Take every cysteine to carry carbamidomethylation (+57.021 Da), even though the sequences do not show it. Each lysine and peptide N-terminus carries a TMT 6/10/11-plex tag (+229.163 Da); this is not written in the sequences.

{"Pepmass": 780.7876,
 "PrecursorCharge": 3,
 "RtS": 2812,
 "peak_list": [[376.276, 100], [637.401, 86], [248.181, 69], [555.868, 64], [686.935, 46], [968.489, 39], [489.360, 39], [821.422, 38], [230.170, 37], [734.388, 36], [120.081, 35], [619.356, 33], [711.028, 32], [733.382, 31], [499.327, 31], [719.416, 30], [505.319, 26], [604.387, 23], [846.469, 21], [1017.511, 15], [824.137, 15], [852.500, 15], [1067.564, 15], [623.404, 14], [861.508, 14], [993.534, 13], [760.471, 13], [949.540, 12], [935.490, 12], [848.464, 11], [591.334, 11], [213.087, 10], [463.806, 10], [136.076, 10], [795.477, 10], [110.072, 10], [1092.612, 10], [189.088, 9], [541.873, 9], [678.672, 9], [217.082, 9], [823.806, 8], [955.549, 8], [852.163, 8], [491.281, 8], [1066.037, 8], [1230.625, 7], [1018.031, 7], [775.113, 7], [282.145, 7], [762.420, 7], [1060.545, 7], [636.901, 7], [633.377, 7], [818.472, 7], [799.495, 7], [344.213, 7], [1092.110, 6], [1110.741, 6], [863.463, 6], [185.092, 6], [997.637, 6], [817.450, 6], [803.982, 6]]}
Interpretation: EKPLALYVFSN(+0.98)NEK
Probability correct: 0.95
Lower-ranked matches: none close
Mods: deamidation on N11; Formula: C100[13C]12H177N20[15N]3O30; Precursor error: +2.7 ppm; Intensity explained: 56%; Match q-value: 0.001; Protein match: Aldehyde dehydrogenase, dimeric NADP-preferring (Aldh3a1, P11883); Position in protein: 359-372
Peak identities: 120.081 is imm. F; 136.076 is imm. Y; 230.170 is cleaved tag; 376.276 is y1; 463.806 is b4++; 499.327 is b5++; 505.319 is y2; 555.868 is b6++; 619.356 is y3; 637.401 is b7++; 686.935 is b8++; 734.388 is y4; 760.471 is b9++; 775.113 is precursor-NH3+++; 795.477 is b10-NH3++; 803.982 is b10++; 821.422 is y5; 852.500 is b11-H2O++; 861.508 is b11++; 968.489 is y6; 997.637 is b5; 1067.564 is y7; 1110.741 is b6; 1230.625 is y8

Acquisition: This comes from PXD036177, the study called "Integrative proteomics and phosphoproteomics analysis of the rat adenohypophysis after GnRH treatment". The sample originates from Rattus norvegicus. The sample was digested using trypsin. Spectra were acquired by HCD fragmentation; the instrument was Q Exactive HF.